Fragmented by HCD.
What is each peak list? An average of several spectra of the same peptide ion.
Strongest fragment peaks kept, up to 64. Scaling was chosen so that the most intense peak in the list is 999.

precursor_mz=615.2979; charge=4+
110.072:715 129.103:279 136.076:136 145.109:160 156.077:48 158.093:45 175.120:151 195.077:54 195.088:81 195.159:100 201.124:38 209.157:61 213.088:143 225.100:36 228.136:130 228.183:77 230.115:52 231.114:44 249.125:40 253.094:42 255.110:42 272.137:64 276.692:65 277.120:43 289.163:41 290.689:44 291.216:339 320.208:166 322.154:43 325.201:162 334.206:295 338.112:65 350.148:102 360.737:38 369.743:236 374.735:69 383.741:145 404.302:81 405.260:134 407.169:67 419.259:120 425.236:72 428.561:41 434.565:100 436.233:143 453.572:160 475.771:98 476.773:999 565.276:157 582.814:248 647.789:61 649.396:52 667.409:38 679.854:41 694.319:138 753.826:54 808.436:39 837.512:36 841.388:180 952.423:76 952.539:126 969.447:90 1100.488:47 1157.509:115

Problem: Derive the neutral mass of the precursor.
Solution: A neutral mass of 2457.162 Da follows from (m/z − 1.00728) × 4.

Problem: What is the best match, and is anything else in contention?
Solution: [iTRAQ4plex]-K[iTRAQ4plex]YSVADPDHGMQFEEFNR [secure]

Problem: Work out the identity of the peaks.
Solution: 175.120 (y1) | 289.163 (y2) | 436.233 (y3) | 565.276 (y4) | 694.319 (y5) | 841.388 (y6) | 969.447 (y7) | 1100.488 (y8) | 1157.509 (y9) | 647.789 (y10++) | 753.826 (y12++) | 209.157 (b1++) | 290.689 (b2++) | 667.409 (b3) | 334.206 (b3++) | 383.741 (b4++) | 837.512 (b5) | 419.259 (b5++) | 952.539 (b6) | 476.773 (b6++) | 582.814 (b8++) | 434.565 (b9+++) | 679.854 (b10++) | 453.572 (b10+++) | 158.093 (y1-NH3) | 272.137 (y2-NH3) | 952.423 (y7-NH3) | 649.396 (b3-H2O) | 325.201 (b3-H2O++) | 374.735 (b4-H2O++) | 195.088 (internal-HG) | 213.088 (internal-DP) | 225.100 (internal-DH-CO) | 249.125 (internal-FE-CO) | 253.094 (internal-DH) | 277.120 (internal-FE) | 350.148 (internal-PDH) | 407.169 (internal-PDHG) | 110.072 (H immonium) | 136.076 (Y immonium) | 145.109 (tag ion)